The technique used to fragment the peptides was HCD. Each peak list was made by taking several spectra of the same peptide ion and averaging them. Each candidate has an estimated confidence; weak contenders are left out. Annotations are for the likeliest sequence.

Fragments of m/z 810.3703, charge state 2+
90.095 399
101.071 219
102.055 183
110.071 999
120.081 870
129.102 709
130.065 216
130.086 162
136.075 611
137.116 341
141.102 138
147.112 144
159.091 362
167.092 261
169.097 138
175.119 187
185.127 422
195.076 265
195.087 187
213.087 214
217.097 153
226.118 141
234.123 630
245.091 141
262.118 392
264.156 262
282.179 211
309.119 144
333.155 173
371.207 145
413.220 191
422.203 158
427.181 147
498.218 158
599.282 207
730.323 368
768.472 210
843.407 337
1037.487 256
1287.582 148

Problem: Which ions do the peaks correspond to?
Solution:
185.13: y1
282.18: y2
413.22: y3
599.28: y5
730.32: y6
843.41: y7
422.20: y7++
1037.49: y9
1287.58: y11
262.12: b2
333.16: b3
245.09: b2-NH3
234.12: a2
167.09: int(GH-CO)
195.09: int(GH)
102.06: Imm-E
110.07: Imm-H
120.08: Imm-F
136.08: Imm-Y

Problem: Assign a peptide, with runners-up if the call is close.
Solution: NFASYGHLMGEMPR[Label:13C(6)15N(4)]
Match confidence: high

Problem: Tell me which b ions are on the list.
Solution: b2 and b3.

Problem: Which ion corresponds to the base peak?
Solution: m/z 110.071 is due to Imm-H, that is, the immonium ion of histidine.